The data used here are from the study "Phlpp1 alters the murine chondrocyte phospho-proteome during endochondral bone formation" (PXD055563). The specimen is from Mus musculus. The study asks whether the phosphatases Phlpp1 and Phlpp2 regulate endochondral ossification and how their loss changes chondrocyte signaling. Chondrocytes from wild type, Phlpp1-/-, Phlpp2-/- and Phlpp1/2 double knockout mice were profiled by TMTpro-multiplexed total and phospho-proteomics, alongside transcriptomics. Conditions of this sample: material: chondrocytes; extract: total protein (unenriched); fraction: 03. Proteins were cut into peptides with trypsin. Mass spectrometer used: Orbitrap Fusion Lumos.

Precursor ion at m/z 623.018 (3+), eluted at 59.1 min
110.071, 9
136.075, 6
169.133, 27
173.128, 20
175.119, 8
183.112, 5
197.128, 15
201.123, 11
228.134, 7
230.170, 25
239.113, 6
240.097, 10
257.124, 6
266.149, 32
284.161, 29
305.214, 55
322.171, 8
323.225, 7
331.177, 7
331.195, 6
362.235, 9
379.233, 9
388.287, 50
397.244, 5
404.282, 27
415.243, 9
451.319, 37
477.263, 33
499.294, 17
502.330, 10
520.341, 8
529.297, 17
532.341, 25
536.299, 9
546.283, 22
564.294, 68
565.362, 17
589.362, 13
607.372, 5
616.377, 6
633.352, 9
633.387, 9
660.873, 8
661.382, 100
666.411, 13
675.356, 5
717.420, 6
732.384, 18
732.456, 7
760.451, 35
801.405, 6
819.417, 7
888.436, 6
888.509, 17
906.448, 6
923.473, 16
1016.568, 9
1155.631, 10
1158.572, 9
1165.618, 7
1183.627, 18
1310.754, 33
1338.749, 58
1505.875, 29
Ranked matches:
1. [+304.2071]-GDSPASSK[+304.2071]PVSIN 0.99
Mods: a TMTpro tag on the N-terminus and a TMTpro tag on K8
Intensity explained: 39%
Backbone bonds with an ion: 7 of 12
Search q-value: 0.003
Protein's organism: Mus musculus
Precursor neutral mass: 1866.032 Da
Residues the ladder does not order: P4-A5, P9-N13
Fragment annotation:
228.13,y2-H2O
266.15,int. PVS-H2O
284.16,int. PVS
305.21,cleaved tag
362.24,b1
397.24,int. PVSI
477.26,b2
529.30,y5
536.30,a3
546.28,b3-H2O
564.29,b3
589.36,int. SSK[+304.2071]-H2O
607.37,int. SSK[+304.2071]
660.87,b8-H2O²⁺
732.38,b5
801.41,b6-H2O
819.42,b6
888.44,b7-H2O
906.45,b7
1310.75,a8
1338.75,b8